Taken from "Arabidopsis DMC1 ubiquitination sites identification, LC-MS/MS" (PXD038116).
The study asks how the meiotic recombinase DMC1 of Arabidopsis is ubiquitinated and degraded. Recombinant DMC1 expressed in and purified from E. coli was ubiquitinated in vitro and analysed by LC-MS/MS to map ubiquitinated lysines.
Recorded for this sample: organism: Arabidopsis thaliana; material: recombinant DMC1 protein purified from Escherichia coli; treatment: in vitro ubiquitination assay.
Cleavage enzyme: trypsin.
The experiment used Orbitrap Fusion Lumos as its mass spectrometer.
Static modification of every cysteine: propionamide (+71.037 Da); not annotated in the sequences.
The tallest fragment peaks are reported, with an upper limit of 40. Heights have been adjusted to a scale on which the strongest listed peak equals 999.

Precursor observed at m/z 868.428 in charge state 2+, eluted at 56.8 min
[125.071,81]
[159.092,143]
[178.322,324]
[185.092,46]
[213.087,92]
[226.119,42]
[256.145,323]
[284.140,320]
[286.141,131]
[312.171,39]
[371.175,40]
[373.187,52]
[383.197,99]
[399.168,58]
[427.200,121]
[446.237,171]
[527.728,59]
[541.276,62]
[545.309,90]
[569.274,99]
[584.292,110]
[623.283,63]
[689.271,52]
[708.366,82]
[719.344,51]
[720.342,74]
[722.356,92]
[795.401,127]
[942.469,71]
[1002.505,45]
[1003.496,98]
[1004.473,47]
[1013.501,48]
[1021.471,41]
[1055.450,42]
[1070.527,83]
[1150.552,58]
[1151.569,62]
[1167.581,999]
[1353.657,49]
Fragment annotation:
ion	m/z
y4	446.24
y5 +V	545.31
y6 +Y	708.37
y7 +S	795.40
y8 +F	942.47
y9 +A	1013.50
y10 +G	1070.53
y11 +P	1167.58
y11++	584.29
y12 +W	1353.66
b3 +VAD	286.14
b4 +P	383.20
b5 +W	569.27
y11-NH3	1150.55
a5	541.28
internal DP-CO	185.09
internal DP	213.09
internal PGA	226.12
internal PW-CO	256.15
internal PW	284.14
internal PGAF	373.19
internal DPW	399.17
internal PGAFSY	623.28
imm W	159.09
Interpretation: VADPWPGAFSYVGNQK
Estimated confidence: 99%
Modified residues: none | Molecular formula: C81H114N20O23 | Share of listed intensity explained: 73% | Bond coverage: 10 of 15 | Measured neutral mass: 1734.841 Da | Order not shown by the fragments: V1-D3, G13-K16